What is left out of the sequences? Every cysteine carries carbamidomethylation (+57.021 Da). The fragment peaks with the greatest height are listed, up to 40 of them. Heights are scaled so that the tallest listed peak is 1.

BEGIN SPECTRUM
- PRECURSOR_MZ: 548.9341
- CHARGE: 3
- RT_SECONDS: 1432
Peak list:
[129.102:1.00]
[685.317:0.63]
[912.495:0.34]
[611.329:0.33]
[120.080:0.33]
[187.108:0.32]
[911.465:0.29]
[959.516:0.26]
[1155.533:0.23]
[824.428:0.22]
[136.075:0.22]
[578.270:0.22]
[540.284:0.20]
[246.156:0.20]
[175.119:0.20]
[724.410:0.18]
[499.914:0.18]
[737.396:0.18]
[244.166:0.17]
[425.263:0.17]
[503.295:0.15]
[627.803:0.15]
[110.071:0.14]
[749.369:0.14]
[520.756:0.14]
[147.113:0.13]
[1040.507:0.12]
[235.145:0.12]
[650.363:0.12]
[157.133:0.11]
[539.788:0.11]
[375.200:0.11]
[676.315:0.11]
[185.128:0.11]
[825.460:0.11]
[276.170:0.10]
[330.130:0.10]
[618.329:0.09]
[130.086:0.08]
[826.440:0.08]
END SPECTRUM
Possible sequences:
  FKDVDESSSFKEAR, 0.99
Chemical formula: C71H109N19O26; Precursor error: +0.8 ppm; Intensity explained: 48%; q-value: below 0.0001; Order not shown by the fragments: none
Fragment assignments: y1 at 175.12 | y2 at 246.16 | y3 at 375.20 | y4 at 503.30 | y5 at 650.36 | y6 at 737.40 | y7 at 824.43 | y8 at 911.47 | y9 at 1040.51 | y9^2+ at 520.76 | y10 at 1155.53 | y10^2+ at 578.27 | y11^2+ at 627.80 | y12^2+ at 685.32 | y13^2+ at 749.37 | y13^3+ at 499.91 | b2 at 276.17 | y12-18^2+ at 676.32 | int DVD at 330.13 | imm(F) at 120.08

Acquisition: Species: Lathyrus oleraceus. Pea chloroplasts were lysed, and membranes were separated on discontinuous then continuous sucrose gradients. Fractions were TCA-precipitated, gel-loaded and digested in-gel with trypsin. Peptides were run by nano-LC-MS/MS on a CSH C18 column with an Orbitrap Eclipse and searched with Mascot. The sample: material: chloroplast membrane fraction; extract: sucrose gradient membrane fraction, in-gel tryptic digest. The proteins had been digested by trypsin. MS used: Orbitrap Eclipse.